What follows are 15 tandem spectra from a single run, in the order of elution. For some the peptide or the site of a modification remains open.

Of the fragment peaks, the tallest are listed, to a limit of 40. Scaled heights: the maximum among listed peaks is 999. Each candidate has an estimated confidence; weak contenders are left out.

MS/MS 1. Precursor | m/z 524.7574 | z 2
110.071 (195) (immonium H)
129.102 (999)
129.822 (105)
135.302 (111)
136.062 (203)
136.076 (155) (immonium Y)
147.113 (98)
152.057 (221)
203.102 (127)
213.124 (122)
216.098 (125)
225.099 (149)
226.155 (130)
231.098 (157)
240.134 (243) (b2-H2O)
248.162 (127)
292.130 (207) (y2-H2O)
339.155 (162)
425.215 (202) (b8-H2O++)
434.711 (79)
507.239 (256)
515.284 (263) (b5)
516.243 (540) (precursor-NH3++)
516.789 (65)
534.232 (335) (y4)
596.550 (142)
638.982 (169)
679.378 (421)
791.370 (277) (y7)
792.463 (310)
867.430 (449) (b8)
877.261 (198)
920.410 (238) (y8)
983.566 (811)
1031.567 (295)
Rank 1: KESAVHSQY
Certainty: 95%
Calculated mass: 1047.4985 Da
Matched intensity: 36%
Protein: Ribonucleases P/MRP protein subunit POP1 (POP1, Q99575)
Species: Homo sapiens
Order not fixed by the main ion series: S3-V5, H6-Q8

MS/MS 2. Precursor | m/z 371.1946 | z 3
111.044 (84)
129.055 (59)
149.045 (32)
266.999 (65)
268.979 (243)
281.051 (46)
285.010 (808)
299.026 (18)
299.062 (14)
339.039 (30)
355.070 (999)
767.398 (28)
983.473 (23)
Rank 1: no peptide assigned

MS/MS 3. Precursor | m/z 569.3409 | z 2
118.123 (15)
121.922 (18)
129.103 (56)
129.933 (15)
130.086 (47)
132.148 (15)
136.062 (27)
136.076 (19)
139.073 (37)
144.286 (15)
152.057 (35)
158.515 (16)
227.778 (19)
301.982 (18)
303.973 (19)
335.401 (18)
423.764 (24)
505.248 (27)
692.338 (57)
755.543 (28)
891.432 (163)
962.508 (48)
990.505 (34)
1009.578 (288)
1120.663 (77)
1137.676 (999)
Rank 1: no confident match

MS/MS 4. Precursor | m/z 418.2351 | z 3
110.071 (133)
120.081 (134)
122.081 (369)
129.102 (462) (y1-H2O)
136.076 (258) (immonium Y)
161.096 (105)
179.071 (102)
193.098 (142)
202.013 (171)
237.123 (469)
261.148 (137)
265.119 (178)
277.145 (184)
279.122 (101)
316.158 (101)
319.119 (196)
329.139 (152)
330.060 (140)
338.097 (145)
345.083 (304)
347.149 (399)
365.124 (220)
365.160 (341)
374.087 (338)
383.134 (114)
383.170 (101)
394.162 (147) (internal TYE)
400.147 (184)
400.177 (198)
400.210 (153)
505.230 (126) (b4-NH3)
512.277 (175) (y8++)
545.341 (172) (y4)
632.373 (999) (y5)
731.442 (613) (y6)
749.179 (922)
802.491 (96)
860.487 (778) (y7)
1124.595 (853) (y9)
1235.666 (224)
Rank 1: KTYEVSLREK
Certainty: 99%
Calculated mass: 1251.6823 Da
Matched intensity: 41%
Protein: DNA damage-binding protein 1 (DDB1, Q16531)
Species: Homo sapiens
Order not fixed by the main ion series: L7-K10

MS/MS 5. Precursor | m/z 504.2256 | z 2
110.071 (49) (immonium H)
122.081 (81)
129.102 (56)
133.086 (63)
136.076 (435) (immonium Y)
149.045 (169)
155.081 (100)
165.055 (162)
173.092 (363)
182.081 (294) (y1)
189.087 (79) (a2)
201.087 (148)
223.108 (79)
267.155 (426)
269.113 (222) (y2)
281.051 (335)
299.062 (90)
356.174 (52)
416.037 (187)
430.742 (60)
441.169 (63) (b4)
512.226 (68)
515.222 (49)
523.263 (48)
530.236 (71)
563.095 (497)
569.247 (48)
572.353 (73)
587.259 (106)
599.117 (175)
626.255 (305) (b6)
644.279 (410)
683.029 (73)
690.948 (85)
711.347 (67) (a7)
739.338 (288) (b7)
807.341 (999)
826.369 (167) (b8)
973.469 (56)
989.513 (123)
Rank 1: SESHGQLSY
Certainty: 90%
Calculated mass: 1006.4356 Da
Matched intensity: 27%
Protein: OTU domain-containing protein 4 (OTUD4, Q01804)
Species: Homo sapiens
Order not fixed by the main ion series: S1-H4, G5-Q6
Another precursor seems to contribute: AEYGGPHGGY (2+, m/z 504.22): b2 201.087, y5 530.236, y6 587.259, y7 644.279, y8 807.341

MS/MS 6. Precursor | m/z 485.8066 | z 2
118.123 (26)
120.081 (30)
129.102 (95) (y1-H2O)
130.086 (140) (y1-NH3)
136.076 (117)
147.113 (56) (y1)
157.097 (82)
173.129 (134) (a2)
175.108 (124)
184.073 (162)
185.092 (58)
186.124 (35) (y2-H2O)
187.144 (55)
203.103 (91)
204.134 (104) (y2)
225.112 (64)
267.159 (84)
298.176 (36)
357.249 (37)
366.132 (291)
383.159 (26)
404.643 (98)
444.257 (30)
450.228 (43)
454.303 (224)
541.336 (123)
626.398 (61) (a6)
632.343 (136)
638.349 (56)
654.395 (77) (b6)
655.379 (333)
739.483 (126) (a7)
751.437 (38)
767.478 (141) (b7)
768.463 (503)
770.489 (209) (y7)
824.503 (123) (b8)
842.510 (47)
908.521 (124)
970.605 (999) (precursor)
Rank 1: TVLRPSLGK
Certainty: 90%
Calculated mass: 969.5971 Da
Matched intensity: 43%
Protein: Wee1-like protein kinase 2 (WEE2, P0C1S8)
Species: Homo sapiens
Order not fixed by the main ion series: T1-V2, L3-S6

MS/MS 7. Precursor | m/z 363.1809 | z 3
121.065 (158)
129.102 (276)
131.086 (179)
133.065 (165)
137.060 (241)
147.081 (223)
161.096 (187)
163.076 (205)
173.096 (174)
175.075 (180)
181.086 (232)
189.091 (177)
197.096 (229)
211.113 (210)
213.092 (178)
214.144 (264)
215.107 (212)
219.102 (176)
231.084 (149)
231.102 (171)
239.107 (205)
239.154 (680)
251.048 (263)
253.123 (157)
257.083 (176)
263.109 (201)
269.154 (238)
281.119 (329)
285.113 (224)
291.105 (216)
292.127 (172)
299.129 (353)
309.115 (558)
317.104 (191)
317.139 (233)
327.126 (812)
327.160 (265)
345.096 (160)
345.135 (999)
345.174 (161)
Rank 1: unidentified

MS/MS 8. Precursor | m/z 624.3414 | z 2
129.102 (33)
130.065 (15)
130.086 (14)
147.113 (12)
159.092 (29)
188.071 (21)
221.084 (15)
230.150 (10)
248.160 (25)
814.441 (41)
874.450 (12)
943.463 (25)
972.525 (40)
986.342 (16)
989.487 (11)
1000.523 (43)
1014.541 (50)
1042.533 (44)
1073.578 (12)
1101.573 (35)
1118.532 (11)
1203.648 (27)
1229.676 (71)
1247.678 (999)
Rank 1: none found

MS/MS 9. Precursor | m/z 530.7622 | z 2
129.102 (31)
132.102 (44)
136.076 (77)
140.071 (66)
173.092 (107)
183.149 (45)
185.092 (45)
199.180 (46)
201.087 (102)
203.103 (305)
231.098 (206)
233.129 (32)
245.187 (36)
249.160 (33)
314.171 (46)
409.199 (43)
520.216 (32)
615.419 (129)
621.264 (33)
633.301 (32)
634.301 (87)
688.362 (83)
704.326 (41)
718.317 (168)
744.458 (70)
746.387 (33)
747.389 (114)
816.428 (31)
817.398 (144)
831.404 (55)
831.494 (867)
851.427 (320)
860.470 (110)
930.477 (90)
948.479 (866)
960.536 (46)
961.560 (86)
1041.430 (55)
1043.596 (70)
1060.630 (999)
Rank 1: none found
Several fragments fit a peptide of similar m/z: TESETRILL (2+, m/z 531.30): y1 132.102, b2 231.098, y2 245.187, y5 615.419, b6 704.326, y6 744.458, y7 831.494, y8 960.536

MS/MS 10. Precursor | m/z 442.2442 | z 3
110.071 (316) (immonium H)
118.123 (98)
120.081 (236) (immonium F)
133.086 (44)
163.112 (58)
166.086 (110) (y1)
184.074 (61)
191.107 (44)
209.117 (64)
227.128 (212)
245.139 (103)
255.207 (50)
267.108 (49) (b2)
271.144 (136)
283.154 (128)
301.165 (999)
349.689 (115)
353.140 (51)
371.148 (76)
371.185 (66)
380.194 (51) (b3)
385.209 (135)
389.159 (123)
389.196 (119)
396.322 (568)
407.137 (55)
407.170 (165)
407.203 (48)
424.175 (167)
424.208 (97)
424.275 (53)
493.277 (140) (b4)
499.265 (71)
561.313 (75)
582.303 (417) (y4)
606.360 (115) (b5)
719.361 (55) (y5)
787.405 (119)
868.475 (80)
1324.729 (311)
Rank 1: HEILLHPRYF
Certainty: 98%
Calculated mass: 1323.7088 Da
Matched intensity: 25%
Protein: DNA-directed RNA polymerase II subunit RPB7 (POLR2G, P62487)
Species: Homo sapiens
Order not fixed by the main ion series: H1-E2, P7-Y9

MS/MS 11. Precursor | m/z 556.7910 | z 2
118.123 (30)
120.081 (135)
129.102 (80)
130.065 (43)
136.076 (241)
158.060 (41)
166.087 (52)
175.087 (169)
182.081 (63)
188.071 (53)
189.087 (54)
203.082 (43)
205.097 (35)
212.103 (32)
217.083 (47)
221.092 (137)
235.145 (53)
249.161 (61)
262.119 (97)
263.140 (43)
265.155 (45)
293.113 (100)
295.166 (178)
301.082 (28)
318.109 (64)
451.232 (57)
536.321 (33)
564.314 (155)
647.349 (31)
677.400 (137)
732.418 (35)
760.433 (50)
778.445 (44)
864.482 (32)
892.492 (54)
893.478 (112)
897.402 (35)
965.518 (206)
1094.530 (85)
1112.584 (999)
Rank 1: unknown

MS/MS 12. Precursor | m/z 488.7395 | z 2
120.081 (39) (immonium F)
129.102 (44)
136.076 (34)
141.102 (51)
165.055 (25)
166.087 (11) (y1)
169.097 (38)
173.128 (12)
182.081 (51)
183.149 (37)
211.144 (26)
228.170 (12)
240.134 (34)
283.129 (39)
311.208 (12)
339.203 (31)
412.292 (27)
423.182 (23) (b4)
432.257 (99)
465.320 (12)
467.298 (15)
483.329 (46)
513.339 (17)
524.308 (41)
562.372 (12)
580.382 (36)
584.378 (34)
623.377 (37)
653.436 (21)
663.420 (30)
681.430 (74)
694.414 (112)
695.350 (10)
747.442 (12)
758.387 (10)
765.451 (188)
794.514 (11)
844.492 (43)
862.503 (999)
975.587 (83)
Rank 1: HPMGPPPPF
Certainty: 30%
Another precursor seems to contribute: IPAAVKLTY (2+, m/z 488.30): y1 182.081, b2 211.144, y2 283.129, y4 524.308, b6 580.382, y5 623.377, y6 694.414, y7 765.451, b8 794.514, y8 862.503

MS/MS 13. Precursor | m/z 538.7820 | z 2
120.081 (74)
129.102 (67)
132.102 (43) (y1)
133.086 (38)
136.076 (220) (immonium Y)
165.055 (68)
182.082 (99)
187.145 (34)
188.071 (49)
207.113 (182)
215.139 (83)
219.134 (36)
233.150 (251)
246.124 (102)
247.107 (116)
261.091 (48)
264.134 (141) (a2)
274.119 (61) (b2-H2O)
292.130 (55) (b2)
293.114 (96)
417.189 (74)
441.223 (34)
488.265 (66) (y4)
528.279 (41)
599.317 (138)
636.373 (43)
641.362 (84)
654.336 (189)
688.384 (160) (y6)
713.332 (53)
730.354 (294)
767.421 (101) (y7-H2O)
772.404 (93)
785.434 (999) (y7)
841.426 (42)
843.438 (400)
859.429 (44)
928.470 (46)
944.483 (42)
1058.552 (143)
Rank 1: QYPSICPRL
Certainty: 85%
Calculated mass: 1075.5485 Da
Matched intensity: 37%
Protein: Protein mono-ADP-ribosyltransferase PARP4 (PARP4, Q9UKK3)
Species: Homo sapiens
Order not fixed by the main ion series: Q1-Y2, S4-I5, C6-R8

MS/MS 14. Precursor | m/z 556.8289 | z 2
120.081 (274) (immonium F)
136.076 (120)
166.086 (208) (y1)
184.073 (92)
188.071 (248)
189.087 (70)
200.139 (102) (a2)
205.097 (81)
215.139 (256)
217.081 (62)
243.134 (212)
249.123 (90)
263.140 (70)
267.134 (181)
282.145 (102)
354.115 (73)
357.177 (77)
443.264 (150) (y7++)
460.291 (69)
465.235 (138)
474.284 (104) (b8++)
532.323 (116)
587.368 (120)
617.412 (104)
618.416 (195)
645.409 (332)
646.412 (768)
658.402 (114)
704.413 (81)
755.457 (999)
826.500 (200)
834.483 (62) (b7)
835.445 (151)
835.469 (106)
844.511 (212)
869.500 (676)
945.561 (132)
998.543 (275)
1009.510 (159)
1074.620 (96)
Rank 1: NIHDIKLLF
Certainty: 40%
Another precursor seems to contribute: IENPALLRW (2+, m/z 556.32): y1 205.097, b2 243.134, b3 357.177, y4 587.368, y5 658.402, y6 755.457, y7 869.500, y8 998.543

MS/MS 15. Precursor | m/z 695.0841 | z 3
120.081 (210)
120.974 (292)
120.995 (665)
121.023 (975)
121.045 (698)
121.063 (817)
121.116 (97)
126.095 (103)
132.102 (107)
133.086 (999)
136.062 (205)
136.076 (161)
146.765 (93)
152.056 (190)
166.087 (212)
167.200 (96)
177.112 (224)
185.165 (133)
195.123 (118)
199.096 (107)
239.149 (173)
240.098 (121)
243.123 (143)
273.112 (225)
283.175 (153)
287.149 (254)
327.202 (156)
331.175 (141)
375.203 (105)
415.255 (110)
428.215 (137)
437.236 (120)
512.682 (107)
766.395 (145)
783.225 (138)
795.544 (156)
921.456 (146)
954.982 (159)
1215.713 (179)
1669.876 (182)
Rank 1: no reliable match

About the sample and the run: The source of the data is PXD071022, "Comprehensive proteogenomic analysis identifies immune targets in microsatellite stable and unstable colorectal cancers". The biological material was derived from Homo sapiens. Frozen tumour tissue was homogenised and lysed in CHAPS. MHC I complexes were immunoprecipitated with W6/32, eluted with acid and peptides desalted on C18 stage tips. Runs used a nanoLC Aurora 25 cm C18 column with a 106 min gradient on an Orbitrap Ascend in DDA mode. Sample details: material: primary tumor tissue (sigmoid colon); clinical group: colon adenocarcinoma; extract: HLA class I peptides (W6/32 immunoprecipitation). Protease treatment was omitted before the peptides were measured. For these measurements the instrument was Orbitrap Ascend.